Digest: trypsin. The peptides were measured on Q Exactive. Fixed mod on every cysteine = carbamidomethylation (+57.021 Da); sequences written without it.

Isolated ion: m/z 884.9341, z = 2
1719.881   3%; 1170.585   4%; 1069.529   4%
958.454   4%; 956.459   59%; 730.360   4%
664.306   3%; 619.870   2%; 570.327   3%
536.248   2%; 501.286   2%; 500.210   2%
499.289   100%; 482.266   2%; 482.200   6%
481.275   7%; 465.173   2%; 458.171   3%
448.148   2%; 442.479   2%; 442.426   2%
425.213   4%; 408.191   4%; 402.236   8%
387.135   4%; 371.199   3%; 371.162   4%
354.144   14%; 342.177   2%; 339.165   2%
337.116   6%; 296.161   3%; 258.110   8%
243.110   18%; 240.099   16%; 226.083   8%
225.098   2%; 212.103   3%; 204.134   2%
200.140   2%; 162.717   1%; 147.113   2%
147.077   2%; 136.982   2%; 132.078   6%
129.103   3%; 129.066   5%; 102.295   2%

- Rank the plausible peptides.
  EQNQVTIPECAPPTGK, 99%

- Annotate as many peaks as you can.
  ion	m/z
y1	147.11
y2	204.13
y4	402.24
y5	499.29
y6	570.33
y7	730.36
y9	956.46
y10	1069.53
y11	1170.59
b2	258.11
b4	500.21
y1-H2O	129.10
y5-H2O	481.28
y5-NH3	482.27
b2-H2O	240.10
b3-H2O	354.14
b4-H2O	482.20
internal QN	243.11
internal PPT	296.16
internal NQV	342.18
internal PEC	387.14
internal PECA	458.17

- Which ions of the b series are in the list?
  b2 and b4.

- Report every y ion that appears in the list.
  y1, y2, y4, y5, y6, y7, y9, y10 and y11.